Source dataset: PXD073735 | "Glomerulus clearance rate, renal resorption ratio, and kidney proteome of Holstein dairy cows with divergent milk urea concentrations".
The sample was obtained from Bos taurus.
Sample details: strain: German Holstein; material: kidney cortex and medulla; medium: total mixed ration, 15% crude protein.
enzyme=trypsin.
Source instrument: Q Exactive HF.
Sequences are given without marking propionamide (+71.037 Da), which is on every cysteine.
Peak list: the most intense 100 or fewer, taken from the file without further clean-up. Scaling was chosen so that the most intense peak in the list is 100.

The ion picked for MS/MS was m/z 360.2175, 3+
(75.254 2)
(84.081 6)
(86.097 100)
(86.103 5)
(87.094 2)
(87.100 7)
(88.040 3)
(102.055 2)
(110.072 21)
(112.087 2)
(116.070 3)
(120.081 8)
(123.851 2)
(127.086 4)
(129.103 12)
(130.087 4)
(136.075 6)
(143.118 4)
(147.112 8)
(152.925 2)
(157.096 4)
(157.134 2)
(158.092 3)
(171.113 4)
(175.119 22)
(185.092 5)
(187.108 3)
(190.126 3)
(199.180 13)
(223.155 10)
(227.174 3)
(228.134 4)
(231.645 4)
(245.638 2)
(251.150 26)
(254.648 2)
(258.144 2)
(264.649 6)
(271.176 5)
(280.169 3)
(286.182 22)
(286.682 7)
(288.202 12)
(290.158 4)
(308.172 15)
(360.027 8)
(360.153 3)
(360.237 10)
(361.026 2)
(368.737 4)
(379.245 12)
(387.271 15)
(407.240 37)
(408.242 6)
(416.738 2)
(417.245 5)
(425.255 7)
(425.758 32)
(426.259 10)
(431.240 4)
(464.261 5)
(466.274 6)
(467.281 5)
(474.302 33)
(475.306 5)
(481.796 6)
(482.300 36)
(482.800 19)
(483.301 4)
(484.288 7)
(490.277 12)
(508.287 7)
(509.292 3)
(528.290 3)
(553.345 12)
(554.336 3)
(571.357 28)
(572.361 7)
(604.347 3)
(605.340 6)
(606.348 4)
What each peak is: 175.119 y1 +R, 288.202 y2 +I, 387.271 y3 +V, 474.302 y4 +S, 571.357 y5 +P, 286.182 y5^2, 251.150 b2 +HL, 308.172 b3 +G, 407.240 b4 +V, 508.287 b5 +T, 254.648 b5^2, 605.340 b6 +P, 158.092 y1-NH3, 271.176 y2-NH3, 553.345 y5-H2O, 290.158 b3-H2O, 490.277 b5-H2O, 223.155 a2, 379.245 a4, 129.103 int. GV-CO, 143.118 int. LG-CO, 157.096 int. GV, 171.113 int. LG, 185.092 int. PS, 187.108 int. SV, 258.144 int. GVT, 86.097 immonium L/I, 110.072 immonium H, 112.087 immonium R-NH3, 87.100 immonium L/I 13C, 286.682 y5^2 13C, 408.242 b4 13C, 475.306 y4 13C, 509.292 b5 13C, 572.361 y5 13C, 606.348 b6 13C
Best candidate: HLGVTPSVIR (very strong)
PTMs: none | Elemental formula: C48H83N15O13 | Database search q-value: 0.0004 | Protein match: Tripeptidyl-peptidase 1 (TPP1, Q0V8B6) | Position in protein: 197-206 | Order not shown by the fragments: H1-L2